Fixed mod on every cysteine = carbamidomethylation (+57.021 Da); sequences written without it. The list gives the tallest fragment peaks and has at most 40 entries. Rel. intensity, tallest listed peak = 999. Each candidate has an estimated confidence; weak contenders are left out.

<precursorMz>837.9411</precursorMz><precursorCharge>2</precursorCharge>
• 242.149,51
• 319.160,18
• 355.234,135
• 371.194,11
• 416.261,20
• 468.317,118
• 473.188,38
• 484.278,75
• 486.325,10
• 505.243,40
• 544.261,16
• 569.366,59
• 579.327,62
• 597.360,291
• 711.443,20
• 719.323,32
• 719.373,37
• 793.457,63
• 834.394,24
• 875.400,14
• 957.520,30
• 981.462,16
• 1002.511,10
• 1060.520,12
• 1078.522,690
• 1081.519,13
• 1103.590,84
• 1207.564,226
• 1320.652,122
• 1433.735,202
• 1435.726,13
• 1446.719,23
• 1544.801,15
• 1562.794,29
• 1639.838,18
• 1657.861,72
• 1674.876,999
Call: LQLLEPFDK(+86.04)WDGK 0.90
Error: +0.7 ppm; Matched intensity: 84%; Protein match: Aconitate hydratase, mitochondrial (Aco2, Q99KI0); Protein positions: 565-577; Species: Mus musculus; Residues whose order the peaks leave open: L1-Q2, D11-K13
Ion assignments:
242.15: b2
319.16: y3
355.23: b3
468.32: b4
484.28: int QLLE
505.24: y4
569.37: a5
597.36: b5
719.37: y5
834.39: y6
981.46: y7
1060.52: y8-H2O
1078.52: y8
1207.56: y9
1320.65: y10
1433.74: y11
1674.88: prec

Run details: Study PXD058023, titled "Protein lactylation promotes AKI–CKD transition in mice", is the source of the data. Species: Mus musculus. Sample conditions: material: kidney. The protease used was trypsin. The instrument was timsTOF Pro. Fragment m/z values are singly charged equivalents where a charge could be assigned, and as recorded otherwise.